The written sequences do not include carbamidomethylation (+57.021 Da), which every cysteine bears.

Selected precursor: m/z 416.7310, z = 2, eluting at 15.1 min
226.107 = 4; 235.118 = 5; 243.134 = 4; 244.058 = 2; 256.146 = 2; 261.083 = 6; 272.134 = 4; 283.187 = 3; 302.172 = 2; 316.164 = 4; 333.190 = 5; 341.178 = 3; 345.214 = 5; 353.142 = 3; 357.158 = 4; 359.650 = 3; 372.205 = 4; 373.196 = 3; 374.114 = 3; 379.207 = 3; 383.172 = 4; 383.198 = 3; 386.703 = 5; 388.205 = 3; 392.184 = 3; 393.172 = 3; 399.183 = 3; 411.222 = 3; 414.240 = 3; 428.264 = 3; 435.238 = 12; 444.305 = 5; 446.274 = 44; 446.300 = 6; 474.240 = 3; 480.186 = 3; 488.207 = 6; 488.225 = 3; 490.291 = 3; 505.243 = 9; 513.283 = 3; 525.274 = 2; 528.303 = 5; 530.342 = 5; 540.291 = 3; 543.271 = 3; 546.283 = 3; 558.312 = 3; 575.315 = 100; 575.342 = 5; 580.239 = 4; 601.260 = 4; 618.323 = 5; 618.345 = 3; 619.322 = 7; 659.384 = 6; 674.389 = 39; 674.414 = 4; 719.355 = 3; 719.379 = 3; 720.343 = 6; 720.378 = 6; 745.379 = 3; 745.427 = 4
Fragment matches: 333.190 -> y3 +SAR, 446.274 -> y4 +L, 575.315 -> y5 +E, 674.389 -> y6 +V, 745.427 -> y7 +A, 316.164 -> y3-NH3, 428.264 -> y4-H2O, 243.134 -> int EL
Interpretation: SAVELSAR, probability 99%
Calculated mass: 831.4450 Da
Mass error: +2.9 ppm
Share of listed intensity explained: 48%
Bonds covered: 5 of 7
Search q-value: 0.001
Protein match: ClpA, ATP-dependent Clp protease, ATP-binding subunit ClpA (clpA, Q57CX0)
Location: 392-399
Species: Brucella abortus
Observed mass: 831.447 Da
Order taken from the database: S6-R8

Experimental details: The sample analysed here came from Brucella abortus. Recorded for this sample: material: cell lysate; extract: Strep-tag affinity pull-down of MpcA (MagStrep XT beads). Cleavage enzyme: trypsin. Instrument for these spectra: timsTOF Pro.